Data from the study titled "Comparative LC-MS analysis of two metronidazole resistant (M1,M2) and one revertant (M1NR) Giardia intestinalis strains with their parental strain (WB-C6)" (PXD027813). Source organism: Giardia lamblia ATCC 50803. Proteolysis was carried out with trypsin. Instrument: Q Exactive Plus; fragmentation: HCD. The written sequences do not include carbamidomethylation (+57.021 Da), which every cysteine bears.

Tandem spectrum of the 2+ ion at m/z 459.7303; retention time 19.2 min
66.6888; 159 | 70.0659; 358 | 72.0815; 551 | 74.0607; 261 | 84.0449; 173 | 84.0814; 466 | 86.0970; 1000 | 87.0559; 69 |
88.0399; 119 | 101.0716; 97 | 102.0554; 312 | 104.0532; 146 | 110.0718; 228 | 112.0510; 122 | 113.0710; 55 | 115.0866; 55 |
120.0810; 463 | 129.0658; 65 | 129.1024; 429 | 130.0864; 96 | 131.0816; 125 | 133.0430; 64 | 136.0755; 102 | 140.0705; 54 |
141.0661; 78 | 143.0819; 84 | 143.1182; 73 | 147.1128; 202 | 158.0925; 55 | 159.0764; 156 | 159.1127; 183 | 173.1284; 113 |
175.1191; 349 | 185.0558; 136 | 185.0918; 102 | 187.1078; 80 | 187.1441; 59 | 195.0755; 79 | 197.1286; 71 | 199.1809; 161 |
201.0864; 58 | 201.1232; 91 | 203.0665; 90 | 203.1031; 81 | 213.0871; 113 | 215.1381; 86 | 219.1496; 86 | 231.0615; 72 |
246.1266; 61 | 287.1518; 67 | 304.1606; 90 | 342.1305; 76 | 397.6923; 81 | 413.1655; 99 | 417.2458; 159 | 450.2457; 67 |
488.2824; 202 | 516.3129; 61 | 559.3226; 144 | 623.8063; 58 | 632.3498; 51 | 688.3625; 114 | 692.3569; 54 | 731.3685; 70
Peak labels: 175.1191 (y1) | 304.1606 (y2) | 417.2458 (y3) | 488.2824 (y4) | 559.3226 (y5) | 688.3625 (y6) | 158.0925 (y1-17) | 213.0871 (b2-18) | 342.1305 (b3-18) | 413.1655 (b4-18) | 102.0554 (a1) | 203.1031 (a2) | 74.0607 (imm(T)) | 84.0449 (imm(E-18)) | 86.0970 (imm(L/I))
Candidate: ETEAALER 99%
Formula: C37H63N11O16
Theoretical neutral mass: 917.4454 Da
Matched intensity: 33%
Cleavages seen: 6 of 7
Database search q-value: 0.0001
Protein match: Uncharacterized protein (GL50803_0017412, A0A644F191)
Protein's organism: Giardia intestinalis
Observed mass: 917.446 Da